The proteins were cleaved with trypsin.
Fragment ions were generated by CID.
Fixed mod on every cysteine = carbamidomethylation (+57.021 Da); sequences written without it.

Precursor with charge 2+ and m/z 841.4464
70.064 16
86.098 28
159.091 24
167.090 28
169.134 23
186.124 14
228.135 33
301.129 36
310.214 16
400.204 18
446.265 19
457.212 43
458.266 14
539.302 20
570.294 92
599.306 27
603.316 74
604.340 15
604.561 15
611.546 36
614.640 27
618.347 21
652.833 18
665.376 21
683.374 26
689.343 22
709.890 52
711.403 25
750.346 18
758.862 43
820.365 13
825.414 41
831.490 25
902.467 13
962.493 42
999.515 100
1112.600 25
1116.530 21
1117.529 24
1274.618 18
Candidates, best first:
* (+27.99)-MTPVLLPEAVPDIMK, probability 40%
Precursor neutral mass: 1680.878 Da
Labelled peaks: y9 = 999.515, b5 = 570.294, y5 = 603.316, b4 = 457.212, b9-H2O = 962.493, L/I immonium = 86.098, b6 = 683.374, y13 2+ = 711.403, y10 = 1112.600, b6-H2O = 665.376, P immonium = 70.064, internal PVL = 310.214, y11-H2O 2+ = 604.340, y8 = 902.467